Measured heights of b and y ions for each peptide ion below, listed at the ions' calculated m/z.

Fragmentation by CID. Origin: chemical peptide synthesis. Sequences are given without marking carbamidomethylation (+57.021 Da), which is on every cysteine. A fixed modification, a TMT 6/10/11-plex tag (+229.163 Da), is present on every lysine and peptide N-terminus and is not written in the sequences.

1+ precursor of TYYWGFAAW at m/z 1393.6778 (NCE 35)
1) 494.240;70 <y4>
2) 657.345;220 <b3>
3) 843.424;240 <b4>
4) 900.404;250 <y7>
5) 1047.514;559 <b6>
6) 1118.551;819 <b7>
7) 1189.588;999 <b8>

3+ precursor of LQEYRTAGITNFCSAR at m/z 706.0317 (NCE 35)
1) 320.647;11 <y5^2+>
2) 333.188;21 <y3>
3) 343.254;85 <b1>
4) 460.264;117 <b5^2+>
5) 471.313;149 <b2>
6) 484.735;11 <y8^2+>
7) 493.219;85 <y4>
8) 510.787;21 <b6^2+>
9) 546.306;21 <b7^2+>
10) 574.817;64 <b8^2+>
11) 599.288;53 <y11^2+>
12) 600.355;659 <b3>
13) 631.359;106 <b9^2+>
14) 640.287;74 <y5>
15) 677.338;32 <y12^2+>
16) 681.883;42 <b10^2+>
17) 738.904;159 <b11^2+>
18) 754.330;96 <y6>
19) 758.870;999 <y13^2+>
20) 763.419;74 <b4>
21) 812.438;85 <b12^2+>
22) 823.391;42 <y14^2+>
23) 855.378;202 <y7>
24) 887.420;213 <y15^2+>
25) 892.454;138 <b13^2+>
26) 935.970;85 <b14^2+>
27) 968.462;42 <y8>
28) 971.488;223 <b15^2+>
29) 1025.483;117 <y9>
30) 1096.520;74 <y10>
31) 1197.568;96 <y11>

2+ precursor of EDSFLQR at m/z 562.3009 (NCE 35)
1) 175.119;120 <y1>
2) 303.178;20 <y2>
3) 359.213;120 <b1>
4) 383.198;10 <y6^2+>
5) 416.262;30 <y3>
6) 474.240;999 <b2>
7) 650.362;969 <y5>
8) 708.340;480 <b4>
9) 765.389;180 <y6>
10) 821.424;410 <b5>
11) 949.483;300 <b6>

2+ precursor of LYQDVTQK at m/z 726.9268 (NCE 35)
1) 343.254;240 <b1>
2) 376.276;290 <y1>
3) 474.272;40 <y6^2+>
4) 504.334;170 <y2>
5) 506.318;160 <b2>
6) 555.803;20 <y7^2+>
7) 605.382;300 <y3>
8) 634.376;160 <b3>
9) 704.450;999 <y4>
10) 749.403;739 <b4>
11) 819.477;210 <y5>
12) 848.472;160 <b5>
13) 947.536;220 <y6>
14) 949.519;130 <b6>
15) 1077.578;130 <b7>
16) 1110.599;390 <y7>

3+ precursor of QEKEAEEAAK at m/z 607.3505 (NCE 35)
1) 358.229;90 <b1>
2) 376.276;310 <y1>
3) 388.721;10 <y5^2+>
4) 422.768;90 <b3^2+>
5) 447.313;480 <y2>
6) 487.271;999 <b2>
7) 488.761;200 <y7^2+>
8) 518.350;649 <y3>
9) 522.808;300 <b5^2+>
10) 587.329;759 <b6^2+>
11) 647.393;400 <y4>
12) 651.851;809 <b7^2+>
13) 667.390;410 <y8^2+>
14) 687.369;460 <b8^2+>
15) 722.888;370 <b9^2+>
16) 731.911;539 <y9^2+>
17) 776.435;260 <y5>
18) 844.529;30 <b3>
19) 847.472;400 <y6>
20) 976.515;60 <y7>
21) 1044.609;10 <b5>
22) 1173.652;40 <b6>
23) 1302.694;60 <b7>
24) 1444.768;20 <b9>

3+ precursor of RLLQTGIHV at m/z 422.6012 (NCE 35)
1) 255.145;152 <y2>
2) 370.753;22 <b4^2+>
3) 384.224;966 <y7^2+>
4) 440.766;22 <y8^2+>
5) 449.787;608 <b6^2+>
6) 506.329;945 <b7^2+>
7) 526.298;33 <y5>
8) 574.859;999 <b8^2+>
9) 898.567;87 <b6>
10) 1011.651;33 <b7>

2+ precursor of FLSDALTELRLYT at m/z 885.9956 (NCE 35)
1) 377.239;200 <b1>
2) 490.323;170 <b2>
3) 552.314;50 <y4>
4) 577.355;80 <b3>
5) 665.398;629 <y5>
6) 688.393;300 <b10^2+>
7) 692.382;999 <b4>
8) 697.880;20 <y12^2+>
9) 744.935;220 <b11^2+>
10) 763.419;180 <b5>
11) 794.441;60 <y6>
12) 826.466;749 <b12^2+>
13) 876.503;250 <b6>
14) 895.488;90 <y7>
15) 977.551;110 <b7>
16) 1008.572;90 <y8>
17) 1079.609;969 <y9>
18) 1106.593;410 <b8>
19) 1194.636;100 <y10>
20) 1219.677;90 <b9>
21) 1281.668;260 <y11>
22) 1394.753;240 <y12>

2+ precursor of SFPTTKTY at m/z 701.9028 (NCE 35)
1) 317.202;280 <b1>
2) 464.271;450 <b2>
3) 470.271;30 <y6^2+>
4) 543.805;60 <y7^2+>
5) 561.323;420 <b3>
6) 611.366;410 <b7^2+>
7) 640.387;110 <y3>
8) 662.371;70 <b4>
9) 741.434;100 <y4>
10) 763.419;40 <b5>
11) 842.482;80 <y5>
12) 939.535;999 <y6>
13) 1086.603;250 <y7>

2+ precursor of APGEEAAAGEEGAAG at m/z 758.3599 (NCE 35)
1) 301.207;187 <b1>
2) 404.178;125 <y5>
3) 533.220;125 <y6>
4) 584.324;187 <b4>
5) 590.242;375 <y7>
6) 661.279;312 <y8>
7) 713.367;375 <b5>
8) 732.316;250 <y9>
9) 784.404;187 <b6>
10) 803.353;125 <y10>
11) 855.441;437 <b7>
12) 926.478;999 <b8>
13) 983.500;187 <b9>
14) 1112.542;312 <b10>
15) 1215.512;125 <y14>
16) 1241.585;187 <b11>

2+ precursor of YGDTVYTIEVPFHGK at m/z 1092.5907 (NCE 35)
1) 376.276;80 <y1>
2) 393.234;30 <b1>
3) 433.297;160 <y2>
4) 450.255;30 <b2>
5) 565.282;410 <b3>
6) 570.356;140 <y3>
7) 578.340;10 <y8^2+>
8) 666.330;120 <b4>
9) 717.424;40 <y4>
10) 759.930;10 <y11^2+>
11) 765.398;190 <b5>
12) 814.477;999 <y5>
13) 876.446;40 <b13^2+>
14) 896.478;10 <y14^2+>
15) 904.956;40 <b14^2+>
16) 913.546;290 <y6>
17) 928.461;200 <b6>
18) 1029.509;170 <b7>
19) 1042.588;300 <y7>
20) 1142.593;130 <b8>
21) 1155.672;100 <y8>
22) 1256.720;160 <y9>
23) 1271.636;470 <b9>
24) 1370.704;559 <b10>
25) 1419.783;230 <y10>
26) 1467.757;10 <b11>
27) 1518.852;40 <y11>
28) 1614.825;30 <b12>
29) 1619.899;230 <y12>
30) 1751.884;50 <b13>
31) 1791.948;30 <y14>
32) 1808.906;20 <b14>

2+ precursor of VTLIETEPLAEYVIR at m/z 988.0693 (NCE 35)
1) 329.239;190 <b1>
2) 387.271;20 <y3>
3) 430.286;280 <b2>
4) 543.370;509 <b3>
5) 545.301;50 <y9^2+>
6) 550.335;250 <y4>
7) 656.454;490 <b4>
8) 679.377;60 <y5>
9) 750.414;60 <y6>
10) 785.497;559 <b5>
11) 886.545;230 <b6>
12) 960.551;999 <y8>
13) 1015.587;649 <b7>
14) 1089.594;240 <y9>
15) 1112.640;20 <b8>
16) 1190.642;579 <y10>
17) 1225.724;70 <b9>
18) 1296.761;60 <b10>
19) 1319.684;749 <y11>
20) 1425.804;170 <b11>
21) 1432.768;529 <y12>
22) 1545.852;220 <y13>
23) 1588.867;40 <b12>
24) 1646.900;609 <y14>
25) 1687.936;50 <b13>
26) 1801.020;90 <b14>

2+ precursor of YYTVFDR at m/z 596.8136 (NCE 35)
1) 175.119;170 <y1>
2) 290.146;10 <y2>
3) 393.234;130 <b1>
4) 437.214;20 <y3>
5) 536.283;30 <y4>
6) 556.297;80 <b2>
7) 637.330;70 <y5>
8) 657.345;150 <b3>
9) 756.413;320 <b4>
10) 800.394;220 <y6>
11) 903.481;160 <b5>
12) 1018.508;999 <b6>

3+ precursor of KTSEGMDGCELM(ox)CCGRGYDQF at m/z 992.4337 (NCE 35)
1) 452.779;79 <b4^2+>
2) 481.290;63 <b5^2+>
3) 546.810;48 <b6^2+>
4) 587.428;32 <b1>
5) 604.323;999 <b7^2+>
6) 632.834;32 <b8^2+>
7) 712.849;95 <b9^2+>
8) 775.508;16 <b3>
9) 776.305;79 <y12^2+>
10) 777.371;301 <b10^2+>
11) 785.358;32 <y6>
12) 833.913;238 <b11^2+>
13) 842.379;79 <y7>
14) 856.320;79 <y13^2+>
15) 884.831;32 <y14^2+>
16) 904.550;63 <b4>
17) 907.430;174 <b12^2+>
18) 942.344;63 <y15^2+>
19) 961.572;143 <b5>
20) 1002.410;48 <y8>
21) 1067.461;32 <b14^2+>
22) 1092.612;32 <b6>
23) 1095.972;16 <b15^2+>
24) 1162.440;111 <y9>
25) 1174.022;63 <b16^2+>
26) 1207.639;79 <b7>
27) 1264.661;32 <b8>
28) 1284.065;79 <b18^2+>
29) 1309.476;143 <y10>
30) 1341.578;95 <b19^2+>
31) 1422.560;32 <y11>
32) 1424.691;32 <b9>
33) 1553.734;16 <b10>
34) 1768.655;95 <y14>

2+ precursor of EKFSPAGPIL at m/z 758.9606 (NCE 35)
1) 342.239;30 <y3>
2) 359.213;20 <b1>
3) 399.260;30 <y4>
4) 524.316;10 <b5^2+>
5) 559.834;290 <b6^2+>
6) 567.350;120 <y6>
7) 579.858;20 <y9^2+>
8) 588.345;480 <b7^2+>
9) 636.871;230 <b8^2+>
10) 654.382;40 <y7>
11) 693.413;999 <b9^2+>
12) 716.471;80 <b2>
13) 801.451;30 <y8>
14) 863.539;70 <b3>
15) 950.571;200 <b4>
16) 1118.661;100 <b6>
17) 1158.708;30 <y9>
18) 1175.682;140 <b7>